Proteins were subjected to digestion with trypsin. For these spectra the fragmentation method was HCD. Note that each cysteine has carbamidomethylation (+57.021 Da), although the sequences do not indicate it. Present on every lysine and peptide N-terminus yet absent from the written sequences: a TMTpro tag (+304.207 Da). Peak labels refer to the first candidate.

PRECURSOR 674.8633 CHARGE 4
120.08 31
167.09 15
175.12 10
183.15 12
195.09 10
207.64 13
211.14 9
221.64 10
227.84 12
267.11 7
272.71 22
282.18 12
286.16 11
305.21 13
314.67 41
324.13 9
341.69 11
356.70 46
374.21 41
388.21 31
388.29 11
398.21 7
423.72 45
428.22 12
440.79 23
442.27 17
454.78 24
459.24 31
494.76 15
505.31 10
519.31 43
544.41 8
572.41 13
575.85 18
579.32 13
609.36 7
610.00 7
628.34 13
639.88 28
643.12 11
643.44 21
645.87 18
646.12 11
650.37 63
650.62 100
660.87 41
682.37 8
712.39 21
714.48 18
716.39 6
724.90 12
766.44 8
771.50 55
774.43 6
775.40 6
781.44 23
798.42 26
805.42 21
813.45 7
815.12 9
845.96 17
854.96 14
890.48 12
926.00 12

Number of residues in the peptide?
Residues: 20.

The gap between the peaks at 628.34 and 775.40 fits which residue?
Gap 147.06: phenylalanine (F), residue mass 147.07.

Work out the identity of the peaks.
175.12 is y1, 579.32 is y5, 805.42 is y7, 712.39 is y10^2, 798.42 is y12^2, 854.96 is y13^2, 890.48 is y14^2, 926.00 is y15^2, 442.27 is b1, 221.64 is b1^2, 286.16 is b2^2, 628.34 is b3, 314.67 is b3^2, 775.40 is b4, 388.21 is b4^2, 423.72 is b5^2, 459.24 is b6^2, 494.76 is b7^2, 845.96 is y13-18^2, 120.08 is immonium F, 305.21 is whole tag

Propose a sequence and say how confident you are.
1) HEGFAAALGDGKEPEGIFSR, probability 0.99

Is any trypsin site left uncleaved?
Yes, 1; the enzyme did not cut after K12.

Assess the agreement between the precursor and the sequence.
+1.0 ppm, based on a calculated m/z of 674.8627.

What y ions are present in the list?
y1, y5, y7, y10, y12, y13, y14 and y15.